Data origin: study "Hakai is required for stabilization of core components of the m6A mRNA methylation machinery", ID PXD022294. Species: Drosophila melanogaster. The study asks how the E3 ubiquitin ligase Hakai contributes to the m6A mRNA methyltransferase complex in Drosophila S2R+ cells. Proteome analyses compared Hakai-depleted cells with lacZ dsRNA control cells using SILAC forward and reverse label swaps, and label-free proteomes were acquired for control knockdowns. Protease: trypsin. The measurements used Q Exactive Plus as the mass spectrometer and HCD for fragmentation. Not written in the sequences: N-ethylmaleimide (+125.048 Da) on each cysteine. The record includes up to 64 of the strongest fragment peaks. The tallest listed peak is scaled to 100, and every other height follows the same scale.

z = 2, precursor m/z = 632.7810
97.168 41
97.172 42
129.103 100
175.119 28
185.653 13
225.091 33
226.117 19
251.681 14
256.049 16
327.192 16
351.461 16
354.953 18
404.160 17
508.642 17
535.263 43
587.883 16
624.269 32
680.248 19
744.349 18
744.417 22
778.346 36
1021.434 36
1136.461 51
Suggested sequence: KDNEGADSSWR (0.99)
Molecular formula: C51H77N17O21; Mass error: -0.4 ppm; Explained intensity: 37%; Bond coverage: 5 of 10; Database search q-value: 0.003
Peak annotations:
  1136.46 y10
  535.26 y4
  778.35 y7
  1021.43 y9
  624.27 parent-NH3^2
  175.12 y1
  226.12 b2-H2O